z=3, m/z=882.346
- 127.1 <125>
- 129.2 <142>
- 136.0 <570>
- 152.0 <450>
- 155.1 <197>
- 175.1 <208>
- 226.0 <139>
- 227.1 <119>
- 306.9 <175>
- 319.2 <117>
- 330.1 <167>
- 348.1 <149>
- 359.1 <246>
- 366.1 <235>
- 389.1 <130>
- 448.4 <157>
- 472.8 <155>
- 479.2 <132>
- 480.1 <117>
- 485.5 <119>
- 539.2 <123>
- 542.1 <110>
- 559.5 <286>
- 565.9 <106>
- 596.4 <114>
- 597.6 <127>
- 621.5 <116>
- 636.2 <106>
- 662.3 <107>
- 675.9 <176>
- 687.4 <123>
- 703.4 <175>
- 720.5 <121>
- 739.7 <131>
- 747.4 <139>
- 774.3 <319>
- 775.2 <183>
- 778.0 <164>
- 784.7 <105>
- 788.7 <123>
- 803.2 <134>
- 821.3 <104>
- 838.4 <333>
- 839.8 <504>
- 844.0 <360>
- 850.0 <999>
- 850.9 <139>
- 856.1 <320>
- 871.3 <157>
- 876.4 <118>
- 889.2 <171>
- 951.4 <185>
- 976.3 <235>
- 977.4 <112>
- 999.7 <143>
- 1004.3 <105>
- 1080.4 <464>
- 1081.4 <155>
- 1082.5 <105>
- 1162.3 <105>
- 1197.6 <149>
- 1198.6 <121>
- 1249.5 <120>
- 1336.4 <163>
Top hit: IHDLEDDLEMSSDASDAS(ph)GEEGSR - secure
Modified residues: phosphorylation on S18
Elemental formula: C100H158N29O51PS
Measured neutral mass: 2644.016 Da
Order not shown by the fragments: I1-D3, E5-D7, M10-E21, G22-S23
Assignments: 175.1 is y1; 319.2 is y3; 366.1 is b3; 479.2 is b4; 838.4 is b7; 951.4 is b8; 1080.4 is b9; 774.3 is y8-H3PO4; 976.3 is y10-H3PO4; 1249.5 is y13-H3PO4; 348.1 is b3-H2O; 850.0 is prec-H3PO4+++; 876.4 is prec-H2O+++; 775.2 is y8-H3PO4 M+1; 977.4 is y10-H3PO4 M+1; 1081.4 is b9 M+1

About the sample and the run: The analysed material came from Mus musculus. The sample: material: endothelial cells; extract: phosphopeptide enrichment, TiO2. The peptides were measured on Orbitrap Fusion Lumos. MS2 resolution: low (0.5 m/z tolerance).